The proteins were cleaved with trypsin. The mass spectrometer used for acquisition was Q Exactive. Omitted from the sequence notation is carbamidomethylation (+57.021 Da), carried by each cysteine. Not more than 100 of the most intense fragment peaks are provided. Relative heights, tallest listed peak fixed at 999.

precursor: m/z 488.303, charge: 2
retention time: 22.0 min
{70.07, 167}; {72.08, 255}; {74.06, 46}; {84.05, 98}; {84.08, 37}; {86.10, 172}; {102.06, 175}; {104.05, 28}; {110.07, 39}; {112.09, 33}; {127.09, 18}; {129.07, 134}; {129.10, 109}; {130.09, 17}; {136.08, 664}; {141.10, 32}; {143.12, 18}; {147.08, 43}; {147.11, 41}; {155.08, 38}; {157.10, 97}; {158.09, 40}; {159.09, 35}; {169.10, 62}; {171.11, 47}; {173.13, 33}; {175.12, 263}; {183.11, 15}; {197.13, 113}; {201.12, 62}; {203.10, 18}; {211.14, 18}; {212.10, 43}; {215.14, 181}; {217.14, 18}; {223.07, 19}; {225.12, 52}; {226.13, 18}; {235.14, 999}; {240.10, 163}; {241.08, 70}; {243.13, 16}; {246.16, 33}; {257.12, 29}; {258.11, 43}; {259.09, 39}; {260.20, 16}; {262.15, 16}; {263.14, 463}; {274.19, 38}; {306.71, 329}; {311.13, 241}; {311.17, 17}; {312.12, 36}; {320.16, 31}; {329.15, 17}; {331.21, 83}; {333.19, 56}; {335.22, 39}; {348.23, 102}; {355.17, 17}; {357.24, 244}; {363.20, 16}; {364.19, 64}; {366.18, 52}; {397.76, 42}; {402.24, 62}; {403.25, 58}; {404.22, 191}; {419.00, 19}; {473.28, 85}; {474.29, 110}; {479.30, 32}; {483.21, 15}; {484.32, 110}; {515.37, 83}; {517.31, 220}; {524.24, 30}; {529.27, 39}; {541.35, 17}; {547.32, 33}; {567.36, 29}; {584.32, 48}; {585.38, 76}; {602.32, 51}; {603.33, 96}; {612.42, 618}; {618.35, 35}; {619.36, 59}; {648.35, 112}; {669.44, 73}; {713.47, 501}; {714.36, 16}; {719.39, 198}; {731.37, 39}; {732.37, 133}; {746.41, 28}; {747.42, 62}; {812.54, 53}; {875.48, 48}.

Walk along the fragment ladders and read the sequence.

Precursor m/z = 488.303, charge = 2+, neutral mass = 974.591 Da.

Reading from the C-terminal end, the y series starts at water plus a proton (19.018):
y1 147.11: +128.09 = K
y(n) 515.37: +368.26 = a gap, not read here
y(n) 612.42: +97.05 = P
y(n) 713.47: +101.05 = T
y(n) 812.54: +99.07 = V
Delta (MH+ - last y): 163.06 = Y

b ladder, read from the N-terminal end, beginning with a proton (1.007):
b2 263.14: +262.13 = possibly V + Y
b3 364.19: +101.05 = T

Reading, N- to C-terminus: YVTP{368.26}K (unresolved stretches are given as masses).

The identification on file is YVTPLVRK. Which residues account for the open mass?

368.26 Da is LVR, whose residues add up to 368.254.
Whole peptide: calculated 974.591 Da, measured 974.591.

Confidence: very high
Assignments:
147.11	y1
515.37	y4
612.42	y5
306.71	y5^2
713.47	y6
357.24	y6^2
812.54	y7
263.14	b2
364.19	b3
129.10	y1-H2O
130.09	y1-NH3
348.23	y6-H2O^2
397.76	y7-H2O^2
235.14	a2
479.30	parent-H2O^2
173.13	int. VT-CO
183.11	int. VT-H2O
201.12	int. VT
211.14	int. PL
70.07	imm P
72.08	imm V
74.06	imm T
84.08	imm K-NH3
86.10	imm L/I
112.09	imm R-NH3
136.08	imm Y
Looks chimeric with: ELEEAAGVR [z=2] - y1 175.12, b2 243.13, y2 274.19, y3 331.21, y5 473.28, y6 602.32, y7 731.37